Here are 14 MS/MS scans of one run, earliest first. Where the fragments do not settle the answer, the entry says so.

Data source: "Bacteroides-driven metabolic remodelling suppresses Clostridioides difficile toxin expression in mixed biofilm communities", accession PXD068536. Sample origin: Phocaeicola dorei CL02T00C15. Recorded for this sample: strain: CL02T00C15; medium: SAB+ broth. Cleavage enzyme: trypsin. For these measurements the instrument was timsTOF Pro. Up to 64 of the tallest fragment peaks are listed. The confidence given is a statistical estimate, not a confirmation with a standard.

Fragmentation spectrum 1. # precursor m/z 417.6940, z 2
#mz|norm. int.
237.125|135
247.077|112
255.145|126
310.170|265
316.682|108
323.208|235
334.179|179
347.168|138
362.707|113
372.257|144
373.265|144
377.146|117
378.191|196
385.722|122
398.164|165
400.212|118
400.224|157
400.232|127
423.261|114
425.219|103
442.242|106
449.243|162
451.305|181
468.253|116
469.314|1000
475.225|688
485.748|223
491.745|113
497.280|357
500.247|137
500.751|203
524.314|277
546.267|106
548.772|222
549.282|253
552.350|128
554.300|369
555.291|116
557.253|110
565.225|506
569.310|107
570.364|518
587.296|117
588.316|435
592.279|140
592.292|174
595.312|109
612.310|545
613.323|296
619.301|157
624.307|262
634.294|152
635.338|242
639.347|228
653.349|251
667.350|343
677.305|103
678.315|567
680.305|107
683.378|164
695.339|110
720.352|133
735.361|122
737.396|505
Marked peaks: 247.077 [b2] | 347.168 [y3] | 475.225 [y4] | 588.316 [y5]
Peptide matches:
1) DMLQGDR 0.40
2) something else 0.60

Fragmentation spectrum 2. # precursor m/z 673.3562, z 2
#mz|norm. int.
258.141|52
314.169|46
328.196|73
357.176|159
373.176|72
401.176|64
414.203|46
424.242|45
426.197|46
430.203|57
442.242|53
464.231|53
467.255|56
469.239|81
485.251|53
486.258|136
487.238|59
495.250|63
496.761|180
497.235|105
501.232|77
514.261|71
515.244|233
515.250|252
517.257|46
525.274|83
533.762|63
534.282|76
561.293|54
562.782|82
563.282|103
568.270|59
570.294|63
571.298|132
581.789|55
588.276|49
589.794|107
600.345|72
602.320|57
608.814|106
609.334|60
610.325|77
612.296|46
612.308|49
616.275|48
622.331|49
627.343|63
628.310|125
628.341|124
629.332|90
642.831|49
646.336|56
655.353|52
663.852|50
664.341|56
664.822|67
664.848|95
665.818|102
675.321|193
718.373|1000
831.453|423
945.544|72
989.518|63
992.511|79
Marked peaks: 328.196 [y4-H2O] | 401.176 [b5] | 497.235 [b6-NH3] | 501.232 [internal-PSSTGA] | 514.261 [b6] | 517.257 [y6-NH3] | 534.282 [y6] | 609.334 [b7-H2O] | 627.343 [b7] | 628.341 [b7+i] | 663.852 [precursor-H2O^2] | 664.341 [precursor-NH3^2] | 664.848 [precursor-NH3^2+i] | 718.373 [y8] | 831.453 [y9]
Peptide matches:
1) AASGNIIPSSTGAAK at M+1 0.35
2) something else 0.65

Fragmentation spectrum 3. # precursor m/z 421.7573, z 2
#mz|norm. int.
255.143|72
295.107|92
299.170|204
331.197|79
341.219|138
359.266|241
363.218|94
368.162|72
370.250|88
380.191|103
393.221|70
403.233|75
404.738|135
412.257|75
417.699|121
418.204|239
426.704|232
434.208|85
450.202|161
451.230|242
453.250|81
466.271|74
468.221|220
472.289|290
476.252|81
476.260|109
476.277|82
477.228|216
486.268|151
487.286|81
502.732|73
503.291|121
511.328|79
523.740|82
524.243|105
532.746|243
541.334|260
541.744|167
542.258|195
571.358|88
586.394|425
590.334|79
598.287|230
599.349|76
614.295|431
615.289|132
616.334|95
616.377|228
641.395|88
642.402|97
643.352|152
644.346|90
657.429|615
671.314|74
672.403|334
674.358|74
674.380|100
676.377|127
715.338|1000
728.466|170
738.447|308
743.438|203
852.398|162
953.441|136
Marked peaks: 255.143 [y2-NH3] | 363.218 [y7-H2O^2] | 472.289 [y4] | 571.358 [y5] | 672.403 [y6] | 743.438 [y7]
Peptide matches:
1) VATVSLPR 0.80
2) something else 0.20

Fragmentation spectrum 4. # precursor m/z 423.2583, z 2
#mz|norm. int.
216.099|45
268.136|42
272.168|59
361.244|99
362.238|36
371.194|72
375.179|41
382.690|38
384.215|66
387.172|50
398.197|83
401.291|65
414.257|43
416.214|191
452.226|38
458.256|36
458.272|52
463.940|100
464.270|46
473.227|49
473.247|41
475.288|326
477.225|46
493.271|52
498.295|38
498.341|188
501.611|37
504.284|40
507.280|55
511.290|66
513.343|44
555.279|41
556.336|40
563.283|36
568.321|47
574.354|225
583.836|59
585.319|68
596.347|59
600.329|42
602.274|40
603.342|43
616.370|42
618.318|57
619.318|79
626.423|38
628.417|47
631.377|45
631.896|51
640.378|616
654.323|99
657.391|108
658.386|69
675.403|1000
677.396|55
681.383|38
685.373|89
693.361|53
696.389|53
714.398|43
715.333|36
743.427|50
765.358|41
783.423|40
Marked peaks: 361.244 [y3] | 414.257 [precursor-H2O^2] | 416.214 [internal-TVNT] | 458.256 [y4-NH3] | 475.288 [y4] | 556.336 [y5-H2O] | 574.354 [y5] | 657.391 [y6-H2O] | 658.386 [y6-NH3] | 675.403 [y6] | 681.383 [b7-H2O]
Peptide matches:
1) GITVNTLK 0.80
2) something else 0.20

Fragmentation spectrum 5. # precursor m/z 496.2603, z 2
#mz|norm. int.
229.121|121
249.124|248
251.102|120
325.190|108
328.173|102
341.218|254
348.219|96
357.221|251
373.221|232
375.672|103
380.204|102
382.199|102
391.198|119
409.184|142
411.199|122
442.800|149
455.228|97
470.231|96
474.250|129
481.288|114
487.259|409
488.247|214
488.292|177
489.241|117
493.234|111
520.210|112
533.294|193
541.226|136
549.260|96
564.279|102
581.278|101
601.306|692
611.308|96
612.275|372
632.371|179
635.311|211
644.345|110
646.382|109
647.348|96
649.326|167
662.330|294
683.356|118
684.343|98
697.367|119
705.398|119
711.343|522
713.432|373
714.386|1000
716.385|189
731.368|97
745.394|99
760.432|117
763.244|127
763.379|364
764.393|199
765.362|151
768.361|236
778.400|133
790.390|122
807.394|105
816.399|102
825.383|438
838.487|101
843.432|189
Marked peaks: no ion series assigned
Peptide matches: unknown

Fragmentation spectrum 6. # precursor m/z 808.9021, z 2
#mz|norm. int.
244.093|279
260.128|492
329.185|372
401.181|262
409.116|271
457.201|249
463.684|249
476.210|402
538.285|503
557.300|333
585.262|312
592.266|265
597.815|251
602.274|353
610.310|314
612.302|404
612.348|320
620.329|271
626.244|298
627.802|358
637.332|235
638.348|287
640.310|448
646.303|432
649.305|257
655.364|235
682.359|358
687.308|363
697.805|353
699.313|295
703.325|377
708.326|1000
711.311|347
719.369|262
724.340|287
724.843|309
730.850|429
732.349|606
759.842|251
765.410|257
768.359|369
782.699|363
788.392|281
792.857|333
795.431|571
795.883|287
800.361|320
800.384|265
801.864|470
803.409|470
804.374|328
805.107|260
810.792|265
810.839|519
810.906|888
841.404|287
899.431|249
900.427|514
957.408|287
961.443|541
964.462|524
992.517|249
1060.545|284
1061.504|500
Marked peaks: no ion series assigned
Peptide matches: no peptide assigned

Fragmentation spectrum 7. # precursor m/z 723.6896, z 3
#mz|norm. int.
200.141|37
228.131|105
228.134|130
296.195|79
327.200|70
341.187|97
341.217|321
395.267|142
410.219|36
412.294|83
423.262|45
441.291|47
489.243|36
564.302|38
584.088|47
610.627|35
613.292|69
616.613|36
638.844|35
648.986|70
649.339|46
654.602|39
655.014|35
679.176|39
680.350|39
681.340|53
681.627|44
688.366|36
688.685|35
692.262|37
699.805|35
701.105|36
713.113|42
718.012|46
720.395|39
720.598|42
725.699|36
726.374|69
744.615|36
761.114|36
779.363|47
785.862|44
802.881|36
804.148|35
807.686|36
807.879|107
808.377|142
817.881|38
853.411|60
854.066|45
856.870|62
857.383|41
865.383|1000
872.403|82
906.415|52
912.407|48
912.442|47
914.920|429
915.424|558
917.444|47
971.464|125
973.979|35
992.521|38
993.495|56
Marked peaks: no ion series assigned
Peptide matches: no peptide assigned

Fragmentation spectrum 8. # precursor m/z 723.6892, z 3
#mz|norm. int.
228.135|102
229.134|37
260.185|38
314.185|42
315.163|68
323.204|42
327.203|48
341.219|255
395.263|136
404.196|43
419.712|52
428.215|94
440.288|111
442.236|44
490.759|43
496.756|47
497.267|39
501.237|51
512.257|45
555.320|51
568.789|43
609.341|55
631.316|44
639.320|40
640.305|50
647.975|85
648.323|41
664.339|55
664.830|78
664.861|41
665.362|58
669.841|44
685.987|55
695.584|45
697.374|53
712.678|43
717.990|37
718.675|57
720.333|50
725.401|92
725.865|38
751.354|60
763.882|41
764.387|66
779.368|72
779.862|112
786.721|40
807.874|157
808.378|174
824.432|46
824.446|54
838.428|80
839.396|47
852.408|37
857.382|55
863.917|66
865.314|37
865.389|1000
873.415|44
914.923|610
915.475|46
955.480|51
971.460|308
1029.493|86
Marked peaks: no ion series assigned
Peptide matches: not identified

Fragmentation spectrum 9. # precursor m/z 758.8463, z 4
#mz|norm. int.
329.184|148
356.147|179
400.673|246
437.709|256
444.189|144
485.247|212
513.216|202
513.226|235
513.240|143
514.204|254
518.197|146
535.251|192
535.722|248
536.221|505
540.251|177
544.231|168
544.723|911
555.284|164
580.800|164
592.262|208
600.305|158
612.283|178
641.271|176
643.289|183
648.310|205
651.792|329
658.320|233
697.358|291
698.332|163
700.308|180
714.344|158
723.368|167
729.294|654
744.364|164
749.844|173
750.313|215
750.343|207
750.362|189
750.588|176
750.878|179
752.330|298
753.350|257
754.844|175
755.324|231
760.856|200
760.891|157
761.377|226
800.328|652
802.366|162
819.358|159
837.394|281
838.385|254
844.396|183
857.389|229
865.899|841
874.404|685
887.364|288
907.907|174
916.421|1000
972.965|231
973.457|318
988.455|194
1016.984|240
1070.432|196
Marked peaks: no ion series assigned
Peptide matches: unassigned

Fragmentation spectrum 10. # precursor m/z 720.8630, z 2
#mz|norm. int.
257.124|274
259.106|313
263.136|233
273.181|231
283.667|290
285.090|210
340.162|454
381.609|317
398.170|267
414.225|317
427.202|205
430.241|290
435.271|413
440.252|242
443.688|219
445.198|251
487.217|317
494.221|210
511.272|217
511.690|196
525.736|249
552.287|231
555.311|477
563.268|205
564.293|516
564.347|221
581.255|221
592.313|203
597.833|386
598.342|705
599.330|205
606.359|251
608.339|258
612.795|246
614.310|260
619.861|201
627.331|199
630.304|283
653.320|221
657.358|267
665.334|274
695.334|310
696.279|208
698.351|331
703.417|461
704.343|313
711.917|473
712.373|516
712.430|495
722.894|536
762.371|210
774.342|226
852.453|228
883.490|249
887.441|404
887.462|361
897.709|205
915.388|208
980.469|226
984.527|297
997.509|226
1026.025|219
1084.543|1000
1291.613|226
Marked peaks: 259.106 [b3] | 340.162 [b4-H2O] | 427.202 [b5-H2O] | 435.271 [y3] | 445.198 [b5] | 598.342 [y4]
Peptide matches:
1) GNSVSNGNLYLFR 0.35
2) something else 0.65

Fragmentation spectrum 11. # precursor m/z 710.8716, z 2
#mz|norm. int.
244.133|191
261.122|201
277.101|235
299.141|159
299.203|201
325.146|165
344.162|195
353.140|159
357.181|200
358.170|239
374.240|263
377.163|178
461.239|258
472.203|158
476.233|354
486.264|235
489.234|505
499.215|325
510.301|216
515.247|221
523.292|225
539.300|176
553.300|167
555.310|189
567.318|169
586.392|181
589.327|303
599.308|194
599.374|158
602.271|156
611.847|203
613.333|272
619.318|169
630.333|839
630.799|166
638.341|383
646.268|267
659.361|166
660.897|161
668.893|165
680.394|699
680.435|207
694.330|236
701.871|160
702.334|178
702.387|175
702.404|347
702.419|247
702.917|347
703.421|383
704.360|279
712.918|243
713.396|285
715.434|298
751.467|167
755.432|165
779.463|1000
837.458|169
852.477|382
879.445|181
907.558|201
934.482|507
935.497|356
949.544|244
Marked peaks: 357.181 [b4] | 374.240 [y3] | 472.203 [b5] | 586.392 [y5] | 701.871 [precursor-H2O^2] | 715.434 [y6] | 949.544 [y8]
Peptide matches:
1) ELGGDSFEVLVQK 0.60
2) something else 0.40

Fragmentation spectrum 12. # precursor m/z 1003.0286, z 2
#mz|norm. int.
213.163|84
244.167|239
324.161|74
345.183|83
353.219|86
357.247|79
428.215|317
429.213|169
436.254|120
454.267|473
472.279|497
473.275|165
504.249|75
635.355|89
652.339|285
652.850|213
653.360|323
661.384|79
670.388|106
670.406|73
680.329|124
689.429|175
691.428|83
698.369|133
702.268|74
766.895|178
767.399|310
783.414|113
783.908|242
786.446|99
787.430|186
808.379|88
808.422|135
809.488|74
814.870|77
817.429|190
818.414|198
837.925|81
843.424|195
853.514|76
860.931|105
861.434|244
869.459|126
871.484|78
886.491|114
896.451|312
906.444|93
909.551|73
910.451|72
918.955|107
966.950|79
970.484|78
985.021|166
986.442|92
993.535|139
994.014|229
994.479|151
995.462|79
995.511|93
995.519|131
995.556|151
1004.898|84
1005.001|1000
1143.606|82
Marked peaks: no ion series assigned
Peptide matches: unassigned
Part of the spectrum fits: IVASTPEYGTVTAEDIIPK, 2+, precursor 1002.53. Ions: 244.167 [y2] | 357.247 [y3] | 472.279 [b5] | 698.369 [b7] | 861.434 [b8] | 886.491 [y8]

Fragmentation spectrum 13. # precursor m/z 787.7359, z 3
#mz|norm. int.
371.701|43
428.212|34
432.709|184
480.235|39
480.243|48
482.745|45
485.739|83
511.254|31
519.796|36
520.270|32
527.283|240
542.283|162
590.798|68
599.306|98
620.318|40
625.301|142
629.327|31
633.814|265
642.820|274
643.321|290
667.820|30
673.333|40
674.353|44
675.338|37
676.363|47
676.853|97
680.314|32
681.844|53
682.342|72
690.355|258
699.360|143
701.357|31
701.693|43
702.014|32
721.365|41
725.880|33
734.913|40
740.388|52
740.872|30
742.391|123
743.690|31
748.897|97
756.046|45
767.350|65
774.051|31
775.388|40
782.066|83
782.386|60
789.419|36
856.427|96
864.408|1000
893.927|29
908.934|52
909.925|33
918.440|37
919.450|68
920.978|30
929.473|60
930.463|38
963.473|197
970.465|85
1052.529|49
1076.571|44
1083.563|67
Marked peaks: no ion series assigned
Peptide matches: no peptide assigned
Part of the spectrum fits: HLQTYVNNLNSLVPGTEFEGK, 3+, precursor 787.40. Ions: 480.243 [y4] | 643.321 [b5] | 742.391 [b6] | 856.427 [b7] | 864.408 [y8] | 963.473 [y9] | 1083.563 [b9]

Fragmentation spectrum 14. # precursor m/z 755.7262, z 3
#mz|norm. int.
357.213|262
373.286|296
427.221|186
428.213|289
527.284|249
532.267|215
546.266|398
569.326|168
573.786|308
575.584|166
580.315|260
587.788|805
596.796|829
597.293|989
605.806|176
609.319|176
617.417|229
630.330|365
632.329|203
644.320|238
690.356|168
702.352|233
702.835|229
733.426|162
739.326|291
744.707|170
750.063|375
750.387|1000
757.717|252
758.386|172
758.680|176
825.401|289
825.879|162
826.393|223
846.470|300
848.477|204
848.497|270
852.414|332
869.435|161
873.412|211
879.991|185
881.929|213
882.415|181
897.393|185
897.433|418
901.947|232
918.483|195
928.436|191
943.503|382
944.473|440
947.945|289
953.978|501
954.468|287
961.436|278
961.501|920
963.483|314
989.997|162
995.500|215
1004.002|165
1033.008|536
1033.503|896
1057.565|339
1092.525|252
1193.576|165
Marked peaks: no ion series assigned
Peptide matches: not identified